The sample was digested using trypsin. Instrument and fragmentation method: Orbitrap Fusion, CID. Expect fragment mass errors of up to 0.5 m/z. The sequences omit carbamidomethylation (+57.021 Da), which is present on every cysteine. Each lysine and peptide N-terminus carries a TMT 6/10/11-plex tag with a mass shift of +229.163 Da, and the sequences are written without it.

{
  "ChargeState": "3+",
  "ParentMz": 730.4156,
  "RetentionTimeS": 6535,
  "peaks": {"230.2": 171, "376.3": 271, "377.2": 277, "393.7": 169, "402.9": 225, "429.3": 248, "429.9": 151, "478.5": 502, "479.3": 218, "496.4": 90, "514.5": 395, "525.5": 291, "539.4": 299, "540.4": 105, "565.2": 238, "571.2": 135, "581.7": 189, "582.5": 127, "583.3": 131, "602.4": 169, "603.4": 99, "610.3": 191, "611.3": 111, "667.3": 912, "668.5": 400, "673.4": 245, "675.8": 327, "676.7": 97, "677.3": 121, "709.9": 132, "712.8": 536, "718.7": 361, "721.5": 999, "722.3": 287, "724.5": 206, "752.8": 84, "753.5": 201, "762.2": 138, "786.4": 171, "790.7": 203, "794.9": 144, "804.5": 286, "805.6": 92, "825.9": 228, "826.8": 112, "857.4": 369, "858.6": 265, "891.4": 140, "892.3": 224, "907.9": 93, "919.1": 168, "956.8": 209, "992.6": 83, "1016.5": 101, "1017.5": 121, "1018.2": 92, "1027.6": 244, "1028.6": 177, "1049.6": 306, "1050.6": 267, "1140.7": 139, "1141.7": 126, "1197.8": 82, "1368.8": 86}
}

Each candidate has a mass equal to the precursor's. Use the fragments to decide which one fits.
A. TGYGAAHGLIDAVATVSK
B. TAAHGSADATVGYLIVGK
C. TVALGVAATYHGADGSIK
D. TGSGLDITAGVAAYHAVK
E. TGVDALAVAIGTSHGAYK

The answer is TGVDALAVAIGTSHGAYK, option E. Counting the matched b and y ions gives 2 for A, 10 for B, 5 for C, 2 for D and 25 for E.

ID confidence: 0.99
What each peak is: 376.3 y1 +K; 539.4 y2 +Y; 610.3 y3 +A; 804.5 y5 +HG; 402.9 y5++; 891.4 y6 +S; 992.6 y7 +T; 1049.6 y8 +G; 525.5 y8++; 581.7 y9++ +I; 602.4 b4; 673.4 b5 +A; 857.4 b7 +LA; 1027.6 b9 +VA; 514.5 b9++; 1140.7 b10 +I; 571.2 b10++; 1197.8 b11 +G; 762.2 b14++ +TSH; 790.7 b15++ +G; 825.9 b16++ +A; 907.9 b17++ +Y; 667.3 y4 or y11++; 786.4 b6 or y5-H2O; 724.5 p-H2O+++; 540.4 y2 13C; 805.6 y5 13C; 1028.6 b9 13C; 1141.7 b10 13C